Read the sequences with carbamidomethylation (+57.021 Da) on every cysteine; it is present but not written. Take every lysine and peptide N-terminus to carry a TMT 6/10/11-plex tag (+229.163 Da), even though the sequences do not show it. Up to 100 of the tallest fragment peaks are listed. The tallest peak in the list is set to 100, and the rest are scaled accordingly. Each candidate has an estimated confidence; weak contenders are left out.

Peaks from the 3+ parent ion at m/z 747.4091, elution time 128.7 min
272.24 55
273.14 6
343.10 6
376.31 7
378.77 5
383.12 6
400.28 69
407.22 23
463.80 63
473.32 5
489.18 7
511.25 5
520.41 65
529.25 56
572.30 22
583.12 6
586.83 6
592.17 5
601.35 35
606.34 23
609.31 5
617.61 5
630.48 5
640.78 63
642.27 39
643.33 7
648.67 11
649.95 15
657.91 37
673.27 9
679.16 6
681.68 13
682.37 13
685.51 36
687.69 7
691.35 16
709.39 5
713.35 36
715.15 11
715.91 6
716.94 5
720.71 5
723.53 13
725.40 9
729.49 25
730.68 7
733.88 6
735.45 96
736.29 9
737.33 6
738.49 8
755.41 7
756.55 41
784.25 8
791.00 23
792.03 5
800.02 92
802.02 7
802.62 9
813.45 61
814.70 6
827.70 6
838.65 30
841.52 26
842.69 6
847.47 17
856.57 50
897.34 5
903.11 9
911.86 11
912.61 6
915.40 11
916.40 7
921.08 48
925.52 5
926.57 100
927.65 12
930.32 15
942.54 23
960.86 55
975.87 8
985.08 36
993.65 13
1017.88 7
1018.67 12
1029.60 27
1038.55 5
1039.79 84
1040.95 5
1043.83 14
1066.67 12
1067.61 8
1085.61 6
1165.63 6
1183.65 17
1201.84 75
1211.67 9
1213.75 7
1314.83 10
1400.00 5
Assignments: 272.24: y(2) +PR; 400.28: y(3) +Q; 529.25: y(4) +E; 642.27: y(5) +L; 713.35: y(6) +A; 841.52: y(7) +Q; 942.54: y(8) +T; 1029.60: y(9) +S; 601.35: y(11)^2 +N(+0.98)G; 1314.83: y(12) +L; 657.91: y(12)^2; 473.32: b(2) +NE; 572.30: b(3) +V; 685.51: b(4) +L; 756.55: b(5) +A; 813.45: b(6) +G; 926.57: b(7) +L; 1039.79: b(8) +L; 1211.67: b(10) +N(+0.98)G; 606.34: b(10)^2; 649.95: b(11)^2 +S; 800.02: b(14)^2 +TQA; 856.57: b(15)^2 +L; 921.08: b(16)^2 +E; 985.08: b(17)^2 +Q; 925.52: y(8)-NH3; 1183.65: y(11)-H2O; 738.49: b(5)-H2O; 691.35: b(12)-H2O^2; 791.00: b(14)-H2O^2; 847.47: b(15)-H2O^2; 643.33: y(5) M+1; 842.69: y(7) M+1; 927.65: b(7) M+1; 1040.95: b(8) M+1
Candidate peptides:
#1 NEVLAGLLN(+0.98)GSTQALEQPR (fairly confident, 95%)
PTMs: deamidation on N9; Elemental formula: C93[13C]4H163N26[15N]O33; Explained intensity: 55%; Cleavages seen: 15 of 18; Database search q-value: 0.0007

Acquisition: The sample was sourced from Paratrimastix pyriformis. The proteins were cleaved with trypsin. Precursors were fragmented using CID; instrument: Orbitrap Fusion. Expect fragment mass errors of up to 0.5 m/z.